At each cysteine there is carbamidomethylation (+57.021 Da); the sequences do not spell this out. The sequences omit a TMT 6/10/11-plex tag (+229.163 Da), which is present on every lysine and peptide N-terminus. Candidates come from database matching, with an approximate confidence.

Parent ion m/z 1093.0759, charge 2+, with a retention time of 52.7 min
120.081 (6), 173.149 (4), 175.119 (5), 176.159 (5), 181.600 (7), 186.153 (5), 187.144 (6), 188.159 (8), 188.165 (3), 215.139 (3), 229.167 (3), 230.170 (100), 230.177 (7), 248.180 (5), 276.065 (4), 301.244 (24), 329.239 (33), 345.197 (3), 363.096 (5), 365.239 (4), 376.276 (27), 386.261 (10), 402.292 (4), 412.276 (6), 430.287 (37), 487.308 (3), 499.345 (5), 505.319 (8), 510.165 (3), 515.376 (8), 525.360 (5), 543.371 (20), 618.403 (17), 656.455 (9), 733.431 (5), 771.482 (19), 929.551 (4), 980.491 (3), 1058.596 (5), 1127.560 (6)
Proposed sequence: VTLLDGTEFSCDLEK
Certainty: 99%
Modified residues: only the fixed ones
Chemical formula: C90[13C]8H159N19[15N]2O32S
Precursor mass error: -0.8 ppm
Share of listed intensity explained: 83%
Bond coverage: 12 of 14
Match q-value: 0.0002
From protein: Erythrocyte membrane protein band 4.1-like 2 (Epb41l2, A0A0G2K162)
Species: Rattus norvegicus
Peak labels: 120.081 immonium F, 187.144 internal TL-CO, 215.139 internal TL, 230.170 intact tag, 276.065 internal CD, 301.244 a1, 329.239 b1, 363.096 internal SCD, 376.276 y1, 402.292 a2, 412.276 b2-H2O, 430.287 b2, 487.308 y2-H2O, 505.319 y2, 510.165 internal FSCD, 515.376 a3, 525.360 b3-H2O, 543.371 b3, 618.403 y3, 656.455 b4, 733.431 y4, 771.482 b5, 929.551 b7, 980.491 y6, 1058.596 b8, 1127.560 y7

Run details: The sample was sourced from Rattus norvegicus. Recorded for this sample: material: whole brain. Proteins were cut into peptides with trypsin. Measured on Orbitrap Fusion (HCD).